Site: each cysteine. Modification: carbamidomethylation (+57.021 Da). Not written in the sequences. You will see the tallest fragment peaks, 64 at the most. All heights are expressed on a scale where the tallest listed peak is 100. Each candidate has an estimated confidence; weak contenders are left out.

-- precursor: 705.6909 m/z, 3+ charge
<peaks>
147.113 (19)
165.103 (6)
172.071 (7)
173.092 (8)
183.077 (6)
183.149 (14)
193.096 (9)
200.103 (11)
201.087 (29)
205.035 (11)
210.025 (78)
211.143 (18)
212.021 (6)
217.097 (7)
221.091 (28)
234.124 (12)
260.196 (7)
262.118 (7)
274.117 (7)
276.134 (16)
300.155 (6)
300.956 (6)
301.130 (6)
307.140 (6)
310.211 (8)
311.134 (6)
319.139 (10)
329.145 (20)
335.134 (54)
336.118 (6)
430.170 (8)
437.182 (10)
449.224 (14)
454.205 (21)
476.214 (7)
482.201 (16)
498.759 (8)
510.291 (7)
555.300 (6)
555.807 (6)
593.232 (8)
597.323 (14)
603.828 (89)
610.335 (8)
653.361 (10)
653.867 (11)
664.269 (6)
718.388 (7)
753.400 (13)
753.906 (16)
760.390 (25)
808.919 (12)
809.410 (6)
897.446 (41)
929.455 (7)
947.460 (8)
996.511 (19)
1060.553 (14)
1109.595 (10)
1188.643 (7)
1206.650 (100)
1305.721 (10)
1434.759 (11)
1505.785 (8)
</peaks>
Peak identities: 147.113 is y1 +K; 260.196 is y2 +L; 510.291 is y4 +SY; 597.323 is y5 +S; 760.390 is y6 +Y; 897.446 is y7 +H; 449.224 is y7²⁺; 996.511 is y8 +V; 498.759 is y8²⁺; 1109.595 is y9 +L; 555.300 is y9²⁺; 1206.650 is y10 +P; 603.828 is y10²⁺; 1305.721 is y11 +V; 653.361 is y11²⁺; 1434.759 is y12 +E; 1505.785 is y13 +A; 753.400 is y13²⁺; 221.091 is b2 +YG; 335.134 is b3 +N; 482.201 is b4 +F; 1188.643 is y10-H2O; 808.919 is y14-NH3²⁺; 593.232 is b5-NH3; 664.269 is b6-NH3; 193.096 is a2; 307.140 is a3; 454.205 is a4; 172.071 is internal-GN; 173.092 is internal-AE-CO; 183.077 is internal-AE-H2O; 183.149 is internal-PL-CO; 200.103 is internal-QA; 201.087 is internal-AE; 211.143 is internal-PL; 234.124 is internal-NF-CO; 262.118 is internal-NF; 276.134 is internal-FQ; 300.155 is internal-AEV; 301.130 is internal-HY; 310.211 is internal-VPL; 311.134 is internal-QAE-H2O; 319.139 is internal-GNF; 329.145 is internal-QAE; 476.214 is internal-FQAE; 610.335 is internal-PLVHY; 555.807 is y9²⁺+i; 653.867 is y11²⁺+i; 753.906 is y13²⁺+i
Candidate peptides:
- YGNFQAEVPLVHYSSYLK: very strong, 99%
Mods: none; Formula: C100H143N23O28; Calculated monoisotopic mass: 2114.0473 Da; Backbone bonds with an ion: 15 of 17; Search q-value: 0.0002

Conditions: Organisms in this study: Leishmania tarentolae and Trypanosoma cruzi cruzi. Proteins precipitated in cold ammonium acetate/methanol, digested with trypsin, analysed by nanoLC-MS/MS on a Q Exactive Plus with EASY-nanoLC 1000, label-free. Digest: trypsin.